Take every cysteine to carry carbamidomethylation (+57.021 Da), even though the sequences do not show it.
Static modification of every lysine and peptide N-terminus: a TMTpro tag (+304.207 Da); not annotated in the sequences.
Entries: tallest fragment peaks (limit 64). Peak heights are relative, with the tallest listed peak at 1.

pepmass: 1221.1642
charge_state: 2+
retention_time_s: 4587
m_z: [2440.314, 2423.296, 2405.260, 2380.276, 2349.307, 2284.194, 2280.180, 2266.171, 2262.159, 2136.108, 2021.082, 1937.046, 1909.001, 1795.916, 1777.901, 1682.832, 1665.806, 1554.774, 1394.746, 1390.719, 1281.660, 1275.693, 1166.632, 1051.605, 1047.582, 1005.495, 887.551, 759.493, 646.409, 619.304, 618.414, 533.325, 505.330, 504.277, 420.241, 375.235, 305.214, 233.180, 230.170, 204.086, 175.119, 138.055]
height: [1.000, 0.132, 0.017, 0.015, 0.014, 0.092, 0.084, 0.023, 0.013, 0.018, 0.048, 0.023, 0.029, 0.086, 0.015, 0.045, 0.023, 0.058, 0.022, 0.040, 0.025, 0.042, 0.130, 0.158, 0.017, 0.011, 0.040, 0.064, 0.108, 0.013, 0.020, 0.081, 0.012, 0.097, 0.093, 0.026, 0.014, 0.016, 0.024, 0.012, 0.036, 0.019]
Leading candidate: DLILQCLDDKDESIR (prob. 99%)
Calculated mass: 2440.3129 Da
Error: +0.4 ppm
Backbone bonds with an ion: 13 of 14
Organism: Rattus norvegicus
Precursor neutral mass: 2440.314 Da
Residues the ladder does not order: S13-I14
Assignments: 175.119 y1, 305.214 whole tag, 375.235 y3, 420.241 b1, 504.277 y4, 505.330 a2, 533.325 b2, 618.414 a3, 619.304 y5, 646.409 b3, 759.493 b4, 887.551 b5, 1047.582 b6, 1051.605 y6, 1166.632 y7, 1275.693 b8, 1281.660 y8, 1390.719 b9, 1394.746 y9, 1554.774 y10, 1665.806 y11-NH3, 1682.832 y11, 1777.901 y12-H2O, 1795.916 y12, 1909.001 y13, 2136.108 b13-H2O

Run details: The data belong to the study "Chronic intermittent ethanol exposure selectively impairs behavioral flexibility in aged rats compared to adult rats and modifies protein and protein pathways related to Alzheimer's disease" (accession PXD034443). The specimen is from Rattus norvegicus. Recorded for this sample: material: hippocampus; time: aged (70 weeks old at start); tmt mix: ethanol gavage and water gavage rats; fraction: 23. Protease used: trypsin. The instrument was Q Exactive HF.